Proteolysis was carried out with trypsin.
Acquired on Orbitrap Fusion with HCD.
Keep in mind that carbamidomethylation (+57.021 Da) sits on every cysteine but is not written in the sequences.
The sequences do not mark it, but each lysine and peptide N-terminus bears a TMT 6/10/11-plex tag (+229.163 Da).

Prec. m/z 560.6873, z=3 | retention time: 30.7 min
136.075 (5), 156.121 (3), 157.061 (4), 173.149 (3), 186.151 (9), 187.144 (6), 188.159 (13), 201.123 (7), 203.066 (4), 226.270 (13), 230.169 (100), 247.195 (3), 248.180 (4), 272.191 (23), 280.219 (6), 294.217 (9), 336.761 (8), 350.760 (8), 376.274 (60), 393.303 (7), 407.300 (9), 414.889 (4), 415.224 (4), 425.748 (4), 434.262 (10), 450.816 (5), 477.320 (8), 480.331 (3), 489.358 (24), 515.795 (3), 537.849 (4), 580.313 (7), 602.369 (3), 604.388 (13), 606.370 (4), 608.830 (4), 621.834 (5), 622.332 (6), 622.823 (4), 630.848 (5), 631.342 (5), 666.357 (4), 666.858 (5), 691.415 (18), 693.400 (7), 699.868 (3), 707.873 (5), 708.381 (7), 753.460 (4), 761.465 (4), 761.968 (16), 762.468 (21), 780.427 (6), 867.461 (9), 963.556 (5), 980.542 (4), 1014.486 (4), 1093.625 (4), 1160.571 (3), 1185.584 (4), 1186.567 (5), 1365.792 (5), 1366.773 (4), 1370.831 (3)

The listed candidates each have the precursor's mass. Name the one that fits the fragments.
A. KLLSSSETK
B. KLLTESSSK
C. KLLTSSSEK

Choice A (KLLSSSETK).

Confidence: firm
Ions assigned:
230.169  whole tag
294.217  b1^2
350.760  b2^2
376.274  y1
407.300  b3^2
450.816  b4^2
477.320  y2
537.849  b6^2
602.369  b7^2
606.370  y3
693.400  y4
780.427  y5
867.461  y6
980.542  y7
1093.625  y8